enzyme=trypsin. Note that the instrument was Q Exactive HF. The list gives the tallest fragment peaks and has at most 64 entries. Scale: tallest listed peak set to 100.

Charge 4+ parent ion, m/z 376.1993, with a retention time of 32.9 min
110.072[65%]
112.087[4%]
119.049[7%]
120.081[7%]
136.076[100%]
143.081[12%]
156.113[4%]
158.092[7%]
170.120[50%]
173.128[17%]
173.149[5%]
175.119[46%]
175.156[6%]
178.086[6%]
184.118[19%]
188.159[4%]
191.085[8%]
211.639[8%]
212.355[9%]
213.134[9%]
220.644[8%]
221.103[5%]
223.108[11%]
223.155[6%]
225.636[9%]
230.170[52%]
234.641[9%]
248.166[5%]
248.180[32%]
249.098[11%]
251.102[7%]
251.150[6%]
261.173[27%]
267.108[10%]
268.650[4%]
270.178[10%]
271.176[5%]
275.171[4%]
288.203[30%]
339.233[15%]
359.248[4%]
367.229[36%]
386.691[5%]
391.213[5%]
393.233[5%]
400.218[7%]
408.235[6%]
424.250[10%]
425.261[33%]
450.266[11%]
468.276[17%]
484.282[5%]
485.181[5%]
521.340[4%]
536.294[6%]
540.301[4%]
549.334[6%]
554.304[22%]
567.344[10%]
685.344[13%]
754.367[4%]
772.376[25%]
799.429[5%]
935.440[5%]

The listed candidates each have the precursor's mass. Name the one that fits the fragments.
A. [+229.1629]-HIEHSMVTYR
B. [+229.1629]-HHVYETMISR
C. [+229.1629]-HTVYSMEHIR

Answer: C ([+229.1629]-HTVYSMEHIR). Totals of matched b and y ions: 3 for A, 3 for B and 14 for C.

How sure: 99%
Annotated peaks:
| m/z | ion |
|---|---|
| 110.072 | immonium H |
| 112.087 | immonium R-17 |
| 136.076 | immonium Y |
| 158.092 | y1-17 |
| 175.119 | y1 |
| 184.118 | b1^2 |
| 213.134 | y3^2 |
| 223.108 | int. YS-28 |
| 223.155 | int. HI-28 |
| 225.636 | b2-18^2 |
| 230.170 | tag ion |
| 234.641 | b2^2 |
| 249.098 | int. EH-18 |
| 251.102 | int. YS |
| 251.150 | int. HI |
| 267.108 | int. EH |
| 268.650 | y4-18^2 |
| 271.176 | y2-17 |
| 275.171 | b3-18^2 |
| 288.203 | y2 |
| 339.233 | a1 |
| 367.229 | b1 |
| 386.691 | y6^2 |
| 400.218 | b5-18^2 |
| 408.235 | y3-17 |
| 425.261 | y3 |
| 450.266 | b2-18 |
| 468.276 | b2 |
| 485.181 | int. SMEH |
| 536.294 | y4-18 |
| 549.334 | b3-18 |
| 554.304 | y4 |
| 567.344 | b3 |
| 685.344 | y5 |
| 754.367 | y6-18 |
| 772.376 | y6 |
| 799.429 | b5-18 |
| 935.440 | y7 |